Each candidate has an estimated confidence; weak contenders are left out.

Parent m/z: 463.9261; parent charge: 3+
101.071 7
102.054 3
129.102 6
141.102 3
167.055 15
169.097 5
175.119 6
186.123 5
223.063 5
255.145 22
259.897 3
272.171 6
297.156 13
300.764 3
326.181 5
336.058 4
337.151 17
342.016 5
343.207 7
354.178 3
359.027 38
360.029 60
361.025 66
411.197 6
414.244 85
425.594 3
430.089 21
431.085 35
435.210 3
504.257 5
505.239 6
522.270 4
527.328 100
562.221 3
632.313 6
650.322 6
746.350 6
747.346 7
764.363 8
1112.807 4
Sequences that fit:
1. QPQPAQNVLAAPR, 0.99
PTMs: none
Formula: C60H100N20O18
Theoretical neutral mass: 1388.7524 Da
Intensity explained: 54%
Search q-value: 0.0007
From protein: DNA-directed RNA polymerase II subunit GRINL1A, isoforms 4/5 (POLR2M, Q6EEV4)
Position in protein: 33-45
Precursor neutral mass: 1388.756 Da
Fragment matches: a1 at 101.071, PA-CO internal at 141.102, PA internal at 169.097, y1 at 175.119, y2-NH3 at 255.145, y2 at 272.171, QPA internal at 297.156, a3 at 326.181, b3-NH3 at 337.151, y3 at 343.207, b3 at 354.178, PAQN internal at 411.197, y4 at 414.244, b5-H2O at 504.257, b5-NH3 at 505.239, b5 at 522.270, y5 at 527.328, b6-H2O at 632.313, b6 at 650.322, b7-H2O at 746.350, b7-NH3 at 747.346, b7 at 764.363

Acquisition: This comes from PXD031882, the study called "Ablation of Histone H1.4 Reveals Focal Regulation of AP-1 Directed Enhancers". Taxon: Homo sapiens. Perchloric acid extraction of acid-soluble proteins, TCA precipitation, trypsin digestion; nanoUPLC BEH C18, 70 min gradient; top-10 DDA on Q Exactive Plus or Q-Tof; yeast ADH digest spike-in for quantitation. Experimental condition: material: cells; extract: acid-soluble proteins (perchloric acid); strain: UL3 (osteosarcoma); genotype: wild type (parental). Peptides were produced with trypsin as the protease. Fragmented using HCD.